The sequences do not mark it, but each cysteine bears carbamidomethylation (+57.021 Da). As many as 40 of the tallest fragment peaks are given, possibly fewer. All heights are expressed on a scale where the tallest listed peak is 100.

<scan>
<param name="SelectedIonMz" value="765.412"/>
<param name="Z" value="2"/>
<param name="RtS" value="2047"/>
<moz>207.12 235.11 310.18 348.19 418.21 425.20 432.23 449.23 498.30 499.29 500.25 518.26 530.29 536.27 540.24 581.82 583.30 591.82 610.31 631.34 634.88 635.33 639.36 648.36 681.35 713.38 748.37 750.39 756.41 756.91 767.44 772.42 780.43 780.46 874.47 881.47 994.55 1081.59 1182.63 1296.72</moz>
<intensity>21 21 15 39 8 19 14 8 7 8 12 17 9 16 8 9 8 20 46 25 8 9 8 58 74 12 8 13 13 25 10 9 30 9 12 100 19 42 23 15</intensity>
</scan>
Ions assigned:
| m/z | ion |
|---|---|
| 310.18 | y2 +YK |
| 425.20 | y3 +D |
| 610.31 | y5 +GK |
| 681.35 | y6 +A |
| 780.43 | y7 +V |
| 881.47 | y8 +T |
| 994.55 | y9 +L |
| 1081.59 | y10 +S |
| 1182.63 | y11 +T |
| 591.82 | y11 2+ |
| 648.36 | y12 2+ +L |
| 235.11 | b2 +SF |
| 348.19 | b3 +L |
| 449.23 | b4 +T |
| 536.27 | b5 +S |
| 750.39 | b7 +LT |
| 432.23 | y8-H2O 2+ |
| 583.30 | y11-NH3 2+ |
| 639.36 | y12-H2O 2+ |
| 713.38 | y13-NH3 2+ |
| 518.26 | b5-H2O |
| 631.34 | b6-H2O |
| 207.12 | a2 |
| 756.41 | prec-H2O 2+ |
| 756.91 | prec-NH3 2+ |
Potential peptides:
1. SFLTSLTVAGKDYK [almost certain, 99%]
PTMs: none
Share of listed intensity explained: 83%
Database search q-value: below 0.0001
Neutral mass: 1528.809 Da
Order taken from the database: S1-F2, G10-K11, Y13-K14

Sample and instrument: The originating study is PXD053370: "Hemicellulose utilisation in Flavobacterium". Origin (species): Flavobacterium sp. F52. Experimental condition: strain: DSM2064 (UW101); material: whole cells; medium: minimal A medium with glucose. Protease: trypsin. The instrument in this experiment was Orbitrap Fusion.